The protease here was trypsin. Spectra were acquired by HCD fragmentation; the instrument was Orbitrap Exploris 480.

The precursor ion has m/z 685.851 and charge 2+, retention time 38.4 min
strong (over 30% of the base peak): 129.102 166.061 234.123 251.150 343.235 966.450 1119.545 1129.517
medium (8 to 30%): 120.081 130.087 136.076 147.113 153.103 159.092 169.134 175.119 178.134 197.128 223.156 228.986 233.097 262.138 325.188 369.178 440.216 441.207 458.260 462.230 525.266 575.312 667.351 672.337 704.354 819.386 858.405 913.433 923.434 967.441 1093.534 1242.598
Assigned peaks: y1+ +R = 175.119, y4+ +SAE = 462.230, y5+ +I = 575.312, y6+ +E = 704.354, y7+ +D = 819.386, y8+ +F = 966.450, y9+ +Y = 1129.517, y10+ +L = 1242.598, b5+ = 667.351, b9-H2O++ = 525.266, immonium F = 120.081, immonium Y = 136.076
First choice: KLYFDEISAER
Confidence in the match: confident, 99%
Close rivals: n/a
Molecular formula: C62H95N15O20
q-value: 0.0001
Residues whose order the peaks leave open: S8-E10